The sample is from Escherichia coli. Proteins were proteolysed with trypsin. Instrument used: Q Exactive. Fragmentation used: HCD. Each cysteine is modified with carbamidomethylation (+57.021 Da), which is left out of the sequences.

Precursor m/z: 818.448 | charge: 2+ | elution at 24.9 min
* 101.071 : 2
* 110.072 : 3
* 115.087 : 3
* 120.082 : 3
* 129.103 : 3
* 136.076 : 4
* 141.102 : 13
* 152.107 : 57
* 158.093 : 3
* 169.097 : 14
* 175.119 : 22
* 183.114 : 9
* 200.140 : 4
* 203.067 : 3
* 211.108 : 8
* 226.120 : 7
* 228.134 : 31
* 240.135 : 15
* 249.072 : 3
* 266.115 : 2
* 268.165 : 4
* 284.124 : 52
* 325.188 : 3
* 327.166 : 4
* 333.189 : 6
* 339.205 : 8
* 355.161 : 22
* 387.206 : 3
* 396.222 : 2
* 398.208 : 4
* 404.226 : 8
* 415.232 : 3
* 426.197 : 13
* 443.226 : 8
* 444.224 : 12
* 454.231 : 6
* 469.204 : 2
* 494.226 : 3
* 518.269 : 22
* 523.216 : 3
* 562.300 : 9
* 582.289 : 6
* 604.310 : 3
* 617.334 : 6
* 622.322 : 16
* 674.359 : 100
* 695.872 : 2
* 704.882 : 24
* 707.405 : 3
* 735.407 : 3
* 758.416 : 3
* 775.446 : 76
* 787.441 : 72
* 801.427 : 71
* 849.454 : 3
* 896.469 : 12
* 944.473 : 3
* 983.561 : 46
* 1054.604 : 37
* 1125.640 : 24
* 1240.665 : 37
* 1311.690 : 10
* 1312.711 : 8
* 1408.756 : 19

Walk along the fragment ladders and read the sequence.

For precursor m/z 818.448 and charge 2+: neutral mass 1634.881 Da.

y series read C-terminus first; origin at water plus a proton (19.018):
y1 175.119: +156.101 = R
y3 333.189: +158.070 = a gap that fits A + S, or G + T (order open)
y4 404.226: +71.037 = A
y5 518.269: +114.043 = N
y6 617.334: +99.065 = V
y7 674.359: +57.025 = G
y8 787.441: +113.082 = L/I
y? 983.561: +196.120 = a gap that fits P + V (order open)
y? 1054.604: +71.043 = A
y? 1125.640: +71.036 = A
y? 1240.665: +115.025 = D
y? 1311.690: +71.025 = A
y? 1408.756: +97.066 = P
MH+ exceeds the last y ion by 227.13, corresponding to a gap that fits A + R, or L/I + N, or Q + V (order open)

Series: b; read from: N-terminus; start: a proton (1.007):
b2 228.134: +227.127 = a gap that fits A + R, or L/I + N, or Q + V (order open)
b3 325.188: +97.054 = P
b4 396.222: +71.034 = A
b? 582.289: +186.067 = a gap that fits W, or A + D, or E + G (order open)
b? 849.454: +267.165 = an unresolved gap

So far the sequence reads [227.127]PADAA[196.120]LGVNA[158.070]R, with masses in place of the unread parts. Read L as L or I.

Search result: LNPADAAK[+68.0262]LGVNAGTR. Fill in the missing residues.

The gap of 227.127 is LN, calculated 227.127.
The gap of 196.120 is K[+68.0262], calculated 196.121.
The gap of 158.070 is GT, calculated 158.069.
Its calculated mass is 1634.874 Da, and the precursor gives 1634.881.

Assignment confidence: 99%
Annotated peaks: 141.102: PA-CO internal, 158.093: y1-NH3, 169.097: PA internal, 175.119: y1, 200.140: a2, 211.108: b2-NH3, 228.134: b2, 268.165: AK[+68.0262] internal, 284.124: PAD internal, 325.188: b3, 333.189: y3, 339.205: AAK[+68.0262] internal, 355.161: PADA internal, 396.222: b4, 404.226: y4, 426.197: PADAA internal, 454.231: DAAK[+68.0262] internal, 494.226: b5-NH3, 518.269: y5, 582.289: b6, 617.334: y6, 622.322: PADAAK[+68.0262] internal, 674.359: y7, 695.872: y14-H2O++, 704.882: y14++, 787.441: y8, 849.454: b8, 983.561: y9, 1054.604: y10, 1125.640: y11, 1240.665: y12, 1311.690: y13, 1408.756: y14